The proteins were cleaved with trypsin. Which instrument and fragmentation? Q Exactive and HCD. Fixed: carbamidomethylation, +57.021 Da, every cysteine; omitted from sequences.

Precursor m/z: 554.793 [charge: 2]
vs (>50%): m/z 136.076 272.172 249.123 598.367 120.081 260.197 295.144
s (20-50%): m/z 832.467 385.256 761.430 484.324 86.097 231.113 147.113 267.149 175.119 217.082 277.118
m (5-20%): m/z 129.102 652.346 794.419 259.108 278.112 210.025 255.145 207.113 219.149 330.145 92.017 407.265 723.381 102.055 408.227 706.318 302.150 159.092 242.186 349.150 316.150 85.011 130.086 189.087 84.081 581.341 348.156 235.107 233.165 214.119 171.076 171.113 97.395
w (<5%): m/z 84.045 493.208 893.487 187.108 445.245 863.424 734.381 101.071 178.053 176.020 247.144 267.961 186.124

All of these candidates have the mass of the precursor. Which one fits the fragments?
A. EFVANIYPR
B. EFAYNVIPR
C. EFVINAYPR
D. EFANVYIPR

Select B (EFAYNVIPR).

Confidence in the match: near certain, 99%
Marked peaks: {"Imm-E-H2O": 84.045, "Imm-L/I": 86.097, "a(1)": 102.055, "Imm-F": 120.081, "Imm-Y": 136.076, "y(1)": 175.119, "NV-CO internal": 186.124, "AY-CO internal": 207.113, "NV internal": 214.119, "AY internal": 235.107, "a(2)": 249.123, "y(2)-NH3": 255.145, "b(2)-H2O": 259.108, "y(2)": 272.172, "b(2)": 277.118, "YN internal": 278.112, "b(3)-H2O": 330.145, "b(3)": 348.156, "AYN internal": 349.150, "y(3)": 385.256, "y(7)-NH3²⁺": 408.227, "y(4)": 484.324, "b(4)-H2O": 493.208, "y(5)-NH3": 581.341, "y(5)": 598.367, "b(6)-H2O": 706.318, "y(6)": 761.430, "y(7)": 832.467}